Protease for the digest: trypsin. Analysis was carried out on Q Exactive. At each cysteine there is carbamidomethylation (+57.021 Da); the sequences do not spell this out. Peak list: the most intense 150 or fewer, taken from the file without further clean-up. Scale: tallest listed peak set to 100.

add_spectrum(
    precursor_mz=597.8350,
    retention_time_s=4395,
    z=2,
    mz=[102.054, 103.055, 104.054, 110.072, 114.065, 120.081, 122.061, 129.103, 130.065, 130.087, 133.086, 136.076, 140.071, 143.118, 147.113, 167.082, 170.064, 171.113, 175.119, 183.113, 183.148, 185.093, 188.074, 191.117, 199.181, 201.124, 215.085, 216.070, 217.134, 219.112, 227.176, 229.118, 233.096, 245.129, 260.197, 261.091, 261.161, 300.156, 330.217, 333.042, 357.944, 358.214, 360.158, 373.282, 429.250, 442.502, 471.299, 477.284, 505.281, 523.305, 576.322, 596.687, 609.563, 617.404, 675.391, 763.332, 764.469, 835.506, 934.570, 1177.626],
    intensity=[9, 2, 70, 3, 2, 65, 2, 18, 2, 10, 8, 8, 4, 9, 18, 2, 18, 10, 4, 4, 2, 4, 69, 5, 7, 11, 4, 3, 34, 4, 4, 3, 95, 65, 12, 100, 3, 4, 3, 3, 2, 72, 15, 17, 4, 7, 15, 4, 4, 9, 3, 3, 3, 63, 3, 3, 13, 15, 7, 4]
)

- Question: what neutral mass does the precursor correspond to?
  1193.655 Da = 2 × (m/z − 1.00728).

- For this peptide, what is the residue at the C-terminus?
  Lysine (K)

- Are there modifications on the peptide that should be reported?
  None.

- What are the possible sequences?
  MEVAFPFLLK
How sure: very strong

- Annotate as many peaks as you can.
  147.113 y1, 260.197 y2, 373.282 y3, 617.404 y5, 764.469 y6, 835.506 y7, 934.570 y8, 261.091 b2, 360.158 b3, 129.103 y1-H2O, 130.087 y1-NH3, 523.305 y9-H2O++, 233.096 a2, 143.118 VA-CO internal, 171.113 VA internal, 191.117 AF-CO internal, 199.181 LL-CO internal, 201.124 EV-CO internal, 217.134 FP-CO internal, 219.112 AF internal, 227.176 LL internal, 229.118 EV internal, 245.129 FP internal, 261.161 FL internal, 300.156 EVA internal, 358.214 PFL internal, 471.299 PFLL internal, 505.281 FPFL internal, 102.054 immonium E, 104.054 immonium M, 120.081 immonium F

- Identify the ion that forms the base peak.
  The signal at m/z 261.091 corresponds to b2, namely the first 2 residues (ME), charge 1+.

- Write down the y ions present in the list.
  y1, y2, y3, y5, y6, y7 and y8.